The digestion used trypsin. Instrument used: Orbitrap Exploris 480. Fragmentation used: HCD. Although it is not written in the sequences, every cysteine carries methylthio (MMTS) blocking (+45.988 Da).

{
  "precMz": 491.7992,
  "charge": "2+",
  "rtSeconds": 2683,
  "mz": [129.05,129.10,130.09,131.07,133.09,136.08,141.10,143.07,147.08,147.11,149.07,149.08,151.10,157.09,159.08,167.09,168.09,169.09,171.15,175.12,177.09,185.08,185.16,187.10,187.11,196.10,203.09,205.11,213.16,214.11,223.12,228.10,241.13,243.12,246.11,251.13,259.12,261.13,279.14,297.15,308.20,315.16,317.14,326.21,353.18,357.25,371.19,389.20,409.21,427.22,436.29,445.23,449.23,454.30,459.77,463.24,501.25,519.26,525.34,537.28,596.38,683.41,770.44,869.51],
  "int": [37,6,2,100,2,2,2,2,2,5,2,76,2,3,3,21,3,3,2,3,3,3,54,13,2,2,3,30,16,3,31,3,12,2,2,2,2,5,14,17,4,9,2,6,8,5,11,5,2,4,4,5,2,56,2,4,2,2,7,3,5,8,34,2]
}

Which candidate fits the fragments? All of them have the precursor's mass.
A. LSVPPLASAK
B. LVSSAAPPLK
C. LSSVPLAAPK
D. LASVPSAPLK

Choice B, LVSSAAPPLK. Matching b and y ions: 3 for A, 9 for B, 3 for C and 3 for D.

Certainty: 0.99
Peak labels: y1-H2O (129.10); y1-NH3 (130.09); y1 (147.11); a2 (185.16); b2 (213.16); SSA-H2O internal (228.10); SSA internal (246.11); PPL internal (308.20); SSAA internal (317.14); y3 (357.25); y4-H2O (436.29); y4 (454.30); y5 (525.34); y6 (596.38); y7 (683.41); y8 (770.44); y9 (869.51)